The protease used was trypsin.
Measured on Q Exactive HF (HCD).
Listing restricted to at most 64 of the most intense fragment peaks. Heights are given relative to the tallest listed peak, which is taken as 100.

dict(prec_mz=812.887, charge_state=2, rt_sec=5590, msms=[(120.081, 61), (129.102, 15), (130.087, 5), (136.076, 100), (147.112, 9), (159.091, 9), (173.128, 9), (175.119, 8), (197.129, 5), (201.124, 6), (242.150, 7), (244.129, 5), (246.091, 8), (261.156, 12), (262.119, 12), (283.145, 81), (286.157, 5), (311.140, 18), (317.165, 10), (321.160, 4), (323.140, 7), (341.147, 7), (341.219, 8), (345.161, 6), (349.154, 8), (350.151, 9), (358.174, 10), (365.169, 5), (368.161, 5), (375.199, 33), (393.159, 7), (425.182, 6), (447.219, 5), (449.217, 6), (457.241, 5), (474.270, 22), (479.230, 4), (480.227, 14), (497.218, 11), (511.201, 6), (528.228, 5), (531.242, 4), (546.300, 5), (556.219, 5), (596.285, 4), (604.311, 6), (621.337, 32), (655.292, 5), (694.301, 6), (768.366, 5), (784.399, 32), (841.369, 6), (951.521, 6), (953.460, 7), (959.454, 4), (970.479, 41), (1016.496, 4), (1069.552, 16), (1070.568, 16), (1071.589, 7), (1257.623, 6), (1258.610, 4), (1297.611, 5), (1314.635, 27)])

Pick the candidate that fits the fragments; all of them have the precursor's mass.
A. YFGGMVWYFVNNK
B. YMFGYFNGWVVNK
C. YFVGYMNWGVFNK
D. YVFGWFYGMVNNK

A: YFGGMVWYFVNNK. Number of matched b and y ions: 16 for A, 2 for B, 4 for C and 4 for D.

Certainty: high
Fragment ions: y1 = 147.112; y2 = 261.156; y3 = 375.199; y4 = 474.270; y5 = 621.337; y6 = 784.399; y7 = 970.479; y8 = 1069.552; y10 = 1257.623; y11 = 1314.635; b2 = 311.140; b3 = 368.161; b4 = 425.182; b5 = 556.219; b6 = 655.292; b7 = 841.369; y1-H2O = 129.102; y1-NH3 = 130.087; y2-NH3 = 244.129; y3-NH3 = 358.174; y4-NH3 = 457.241; y5-NH3 = 604.311; y7-NH3 = 953.460; y11-NH3 = 1297.611; b3-H2O = 350.151; a2 = 283.145; a5 = 528.228; int GGM = 246.091; int FGG = 262.119; int VW = 286.157; int GGMV = 345.161; int FGGM = 393.159; int VWY = 449.217; int WYF = 497.218; int VWYF = 596.285; immonium F = 120.081; immonium Y = 136.076; immonium W = 159.091